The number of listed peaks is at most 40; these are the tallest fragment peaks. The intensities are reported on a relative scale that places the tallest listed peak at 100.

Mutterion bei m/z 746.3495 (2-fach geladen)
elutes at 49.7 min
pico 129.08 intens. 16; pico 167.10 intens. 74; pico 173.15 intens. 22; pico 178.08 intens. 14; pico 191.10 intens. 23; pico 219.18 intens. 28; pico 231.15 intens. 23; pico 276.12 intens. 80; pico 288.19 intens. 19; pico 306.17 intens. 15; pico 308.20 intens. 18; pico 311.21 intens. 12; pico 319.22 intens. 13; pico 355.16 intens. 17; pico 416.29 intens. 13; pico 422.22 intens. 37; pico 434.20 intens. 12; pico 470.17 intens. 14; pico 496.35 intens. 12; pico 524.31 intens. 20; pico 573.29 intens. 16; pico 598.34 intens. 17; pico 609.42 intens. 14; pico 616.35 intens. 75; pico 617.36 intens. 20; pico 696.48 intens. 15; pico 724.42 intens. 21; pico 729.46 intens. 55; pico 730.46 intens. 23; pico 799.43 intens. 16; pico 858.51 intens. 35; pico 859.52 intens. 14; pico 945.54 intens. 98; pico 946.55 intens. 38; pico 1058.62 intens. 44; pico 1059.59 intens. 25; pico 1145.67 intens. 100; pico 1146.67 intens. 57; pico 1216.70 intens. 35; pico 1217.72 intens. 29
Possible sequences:
1. GAFASLSELH[+57.0215]C[+57.0215]DK (confidence 0.70)
Observed mass: 1490.684 Da
Ions assigned: 129.08 b2, 276.12 b3, 319.22 a4, 416.29 b5-H2O, 422.22 y3, 434.20 b5, 573.29 y9 2+, 598.34 y4-H2O, 616.35 y4, 617.36 y4 isotope, 729.46 y5, 730.46 y5 isotope, 858.51 y6, 859.52 y6 isotope, 945.54 y7, 946.55 y7 isotope, 1058.62 y8, 1059.59 y8 isotope, 1145.67 y9, 1146.67 y9 isotope, 1216.70 y10, 1217.72 y10 isotope

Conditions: enzyme=trypsin. Fragmentation was carried out by HCD. Fragments were measured at unit resolution, so match them within 0.5 m/z.